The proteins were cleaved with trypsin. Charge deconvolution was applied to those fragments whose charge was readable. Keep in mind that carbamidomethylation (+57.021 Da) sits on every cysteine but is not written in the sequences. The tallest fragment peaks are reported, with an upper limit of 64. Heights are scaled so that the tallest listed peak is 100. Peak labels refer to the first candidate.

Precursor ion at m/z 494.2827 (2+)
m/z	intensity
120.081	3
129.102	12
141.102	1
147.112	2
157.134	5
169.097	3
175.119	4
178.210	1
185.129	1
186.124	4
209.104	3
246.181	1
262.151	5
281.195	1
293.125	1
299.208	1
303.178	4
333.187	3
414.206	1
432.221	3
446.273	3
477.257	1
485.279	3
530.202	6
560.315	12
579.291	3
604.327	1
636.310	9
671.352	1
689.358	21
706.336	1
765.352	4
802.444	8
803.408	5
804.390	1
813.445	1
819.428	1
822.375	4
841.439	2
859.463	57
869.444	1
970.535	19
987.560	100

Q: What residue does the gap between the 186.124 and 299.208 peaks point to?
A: Gap 113.084: leucine or isoleucine (L/I), residue mass 113.084.

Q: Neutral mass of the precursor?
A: 986.551 Da, found by subtracting 1.00728 from the m/z and multiplying the difference by 2.

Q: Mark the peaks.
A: parent (987.560), y8 (859.463), y6 (689.358), y5 (560.315), y7 (802.444), y2 (262.151), y1 (175.119), b2 (186.124), y3 (333.187), b2-NH3 (169.097), parent-H2O^2 (485.279), y4 (446.273), b3 (299.208), b8 (813.445), b3-H2O (281.195), y6-H2O (671.352)

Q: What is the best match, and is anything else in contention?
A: {"KGIENLASR": "confident, 99%"}

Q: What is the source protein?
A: CAAX prenyl protease (LOC113497901, A0A7E5VZI2, Trichoplusia ni), residues 225 to 233.

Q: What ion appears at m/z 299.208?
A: mz=299.208; ion=b3; description=the first 3 residues (KGI), charge 1+

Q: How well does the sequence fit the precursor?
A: Taking 494.2827 as the calculated m/z, the error equals 0.0 ppm.